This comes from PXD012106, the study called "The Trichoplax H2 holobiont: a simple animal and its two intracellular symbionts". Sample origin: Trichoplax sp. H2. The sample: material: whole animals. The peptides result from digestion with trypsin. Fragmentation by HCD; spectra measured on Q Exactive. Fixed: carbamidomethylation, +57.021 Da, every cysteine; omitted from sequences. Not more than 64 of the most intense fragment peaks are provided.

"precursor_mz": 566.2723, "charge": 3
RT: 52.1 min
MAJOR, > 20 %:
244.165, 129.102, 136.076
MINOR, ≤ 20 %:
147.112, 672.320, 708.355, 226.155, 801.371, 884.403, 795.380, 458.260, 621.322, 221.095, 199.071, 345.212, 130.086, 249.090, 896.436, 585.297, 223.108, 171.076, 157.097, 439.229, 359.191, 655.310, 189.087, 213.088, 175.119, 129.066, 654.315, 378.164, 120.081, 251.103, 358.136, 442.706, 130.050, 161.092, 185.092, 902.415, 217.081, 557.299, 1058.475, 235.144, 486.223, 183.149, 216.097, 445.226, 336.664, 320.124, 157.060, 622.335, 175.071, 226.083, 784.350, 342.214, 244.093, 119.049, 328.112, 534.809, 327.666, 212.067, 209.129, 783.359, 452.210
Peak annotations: 147.112 is y1 +K; 244.165 is y2 +P; 359.191 is y3 +D; 458.260 is y4 +V; 621.322 is y5 +Y; 708.355 is y6 +S; 795.380 is y7 +S; 896.436 is y8 +T; 342.214 is b3 +KVN; 585.297 is b5 +NE; 672.320 is b6 +S; 336.664 is b6++; 801.371 is b7 +E; 902.415 is b8 +T; 129.102 is y1-H2O; 130.086 is y1-NH3; 226.155 is y2-H2O; 439.229 is b4-NH3; 654.315 is b6-H2O; 655.310 is b6-NH3; 327.666 is b6-H2O++; 783.359 is b7-H2O; 784.350 is b7-NH3; 884.403 is b8-H2O; 442.706 is b8-H2O++; 486.223 is b9-H2O++; 1058.475 is b10-H2O; 557.299 is a5; 157.060 is internal-SS-H2O; 161.092 is internal-TS-CO; 171.076 is internal-TS-H2O; 175.071 is internal-SS; 185.092 is internal-DP-CO; 189.087 is internal-TS; 199.071 is internal-ES-H2O; 213.088 is internal-DP; 216.097 is internal-NE-CO; 217.081 is internal-ES; 223.108 is internal-SY-CO; 226.083 is internal-NE-H2O; 244.093 is internal-NE; 251.103 is internal-SY; 358.136 is internal-NNE; 378.164 is internal-YVD; 136.076 is imm(Y)
Possible identities: {"KVNNESETSSYVDPK": "confident"}
Modifications: none
Monoisotopic mass: 1695.7952 Da
Cleavages seen: 11 of 14
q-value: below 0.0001
Protein match: Uncharacterized protein (TRIADDRAFT_24254, B3RU11)
Measured neutral mass: 1695.795 Da
Residues the ladder does not order: K1-N3, N4-E5